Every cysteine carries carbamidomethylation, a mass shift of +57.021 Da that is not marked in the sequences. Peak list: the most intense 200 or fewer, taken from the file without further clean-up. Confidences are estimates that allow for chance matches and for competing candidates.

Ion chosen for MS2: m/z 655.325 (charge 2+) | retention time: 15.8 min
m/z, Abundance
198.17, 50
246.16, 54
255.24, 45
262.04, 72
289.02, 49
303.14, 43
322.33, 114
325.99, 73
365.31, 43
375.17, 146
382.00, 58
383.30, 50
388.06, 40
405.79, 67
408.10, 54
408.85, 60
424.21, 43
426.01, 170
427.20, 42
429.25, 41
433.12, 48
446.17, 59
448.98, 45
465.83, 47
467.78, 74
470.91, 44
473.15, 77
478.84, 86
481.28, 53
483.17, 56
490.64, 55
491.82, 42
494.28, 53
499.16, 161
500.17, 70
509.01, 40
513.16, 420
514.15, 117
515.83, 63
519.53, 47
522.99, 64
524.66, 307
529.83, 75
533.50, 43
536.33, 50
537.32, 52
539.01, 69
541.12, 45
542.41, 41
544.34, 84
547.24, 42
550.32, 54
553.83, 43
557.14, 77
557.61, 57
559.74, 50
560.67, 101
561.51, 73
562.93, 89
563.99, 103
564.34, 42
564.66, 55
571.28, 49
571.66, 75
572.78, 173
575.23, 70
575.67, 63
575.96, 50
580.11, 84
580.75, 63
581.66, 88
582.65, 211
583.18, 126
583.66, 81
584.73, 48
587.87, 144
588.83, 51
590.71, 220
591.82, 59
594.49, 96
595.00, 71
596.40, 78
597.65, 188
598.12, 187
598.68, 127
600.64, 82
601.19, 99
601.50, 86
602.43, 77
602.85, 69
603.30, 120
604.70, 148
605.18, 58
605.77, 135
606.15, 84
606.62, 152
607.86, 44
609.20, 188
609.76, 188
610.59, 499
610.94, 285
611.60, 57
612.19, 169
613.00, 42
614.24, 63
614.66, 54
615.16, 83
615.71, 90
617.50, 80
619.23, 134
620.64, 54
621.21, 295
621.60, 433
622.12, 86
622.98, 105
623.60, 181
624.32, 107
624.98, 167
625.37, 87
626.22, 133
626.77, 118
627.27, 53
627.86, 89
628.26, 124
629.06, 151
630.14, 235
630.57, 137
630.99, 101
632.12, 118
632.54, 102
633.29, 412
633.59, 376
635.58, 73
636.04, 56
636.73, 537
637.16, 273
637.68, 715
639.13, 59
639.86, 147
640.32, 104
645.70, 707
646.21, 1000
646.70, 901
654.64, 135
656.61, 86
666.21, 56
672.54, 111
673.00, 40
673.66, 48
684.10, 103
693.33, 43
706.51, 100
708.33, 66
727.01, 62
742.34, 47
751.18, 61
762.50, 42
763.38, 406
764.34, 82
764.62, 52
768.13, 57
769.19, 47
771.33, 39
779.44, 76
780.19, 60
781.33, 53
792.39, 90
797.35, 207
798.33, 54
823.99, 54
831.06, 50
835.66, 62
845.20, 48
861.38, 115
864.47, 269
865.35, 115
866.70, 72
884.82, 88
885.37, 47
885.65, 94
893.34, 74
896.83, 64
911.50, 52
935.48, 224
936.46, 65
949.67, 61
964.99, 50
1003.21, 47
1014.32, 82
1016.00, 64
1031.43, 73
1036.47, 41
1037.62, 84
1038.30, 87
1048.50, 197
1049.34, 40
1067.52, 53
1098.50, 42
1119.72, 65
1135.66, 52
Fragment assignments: 513.16 = y4, 763.38 = y6 +HL, 864.47 = y7 +T, 935.48 = y8 +A, 1048.50 = y9 +L, 524.66 = y9^2, 262.04 = b2 +TC, 375.17 = b3 +L, 446.17 = b4 +A, 547.24 = b5 +T, 797.35 = b7 +HL, 646.21 = prec-H2O^2, 514.15 = y4 isotope, 764.34 = y6 isotope, 798.33 = b7 isotope, 865.35 = y7 isotope, 936.46 = y8 isotope, 1049.34 = y9 isotope
Putative peptide: TCLATHLSHNR, probability 0.99
Mods: only the fixed ones
Calculated mass: 1308.6357 Da
Backbone bonds with an ion: 5 of 10
Protein: Galectin (A0AAU7BBU7)
Measured neutral mass: 1308.635 Da
Stretches of unproven order: T1-C2, H6-L7, S8-R11

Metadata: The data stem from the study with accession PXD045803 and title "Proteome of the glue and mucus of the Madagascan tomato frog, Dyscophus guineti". The biological material was derived from Dyscophus guineti. Digestion protease: trypsin. The instrument in this experiment was Q Exactive. The fragment scans are low resolution (about ±0.5 m/z).